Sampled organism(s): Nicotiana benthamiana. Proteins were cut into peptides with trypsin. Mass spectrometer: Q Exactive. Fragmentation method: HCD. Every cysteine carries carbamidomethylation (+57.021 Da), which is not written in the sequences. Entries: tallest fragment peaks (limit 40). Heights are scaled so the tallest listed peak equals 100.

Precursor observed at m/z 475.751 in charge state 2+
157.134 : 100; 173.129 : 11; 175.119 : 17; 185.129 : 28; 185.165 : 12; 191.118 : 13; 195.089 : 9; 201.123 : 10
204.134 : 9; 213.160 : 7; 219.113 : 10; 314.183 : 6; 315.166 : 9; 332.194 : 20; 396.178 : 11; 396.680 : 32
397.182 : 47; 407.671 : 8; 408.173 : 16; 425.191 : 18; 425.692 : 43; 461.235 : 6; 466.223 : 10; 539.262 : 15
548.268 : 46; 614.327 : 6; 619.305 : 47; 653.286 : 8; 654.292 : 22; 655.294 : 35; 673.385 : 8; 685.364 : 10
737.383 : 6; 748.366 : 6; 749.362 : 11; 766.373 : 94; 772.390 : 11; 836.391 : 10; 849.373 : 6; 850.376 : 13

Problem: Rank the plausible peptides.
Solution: AIFASEQGK
Assignment confidence: 0.99

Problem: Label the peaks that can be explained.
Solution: 157.134 a2 | 766.373 y7 | 619.305 b6 | 548.268 y5 | 185.129 b2 | 332.194 b3 | 191.118 internal FA-CO | 219.113 internal FA | 204.134 y2 | 315.166 y3-NH3 | 748.366 y7-H2O | 461.235 y4 | 314.183 b3-H2O

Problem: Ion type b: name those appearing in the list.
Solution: b2, b3 and b6.

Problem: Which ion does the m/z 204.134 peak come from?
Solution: m/z 204.134 is y2: the last 2 residues (GK), charge 1+.

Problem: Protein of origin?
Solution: monodehydroascorbate reductase (NADH) (LOC104243374, A0A1U7Y148, Nicotiana sylvestris), residues 328 to 336 (other genes whose proteins hold it: 1).

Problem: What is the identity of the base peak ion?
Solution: That's a2 at m/z 157.134, in other words the first 2 residues (AI), charge 1+, minus CO.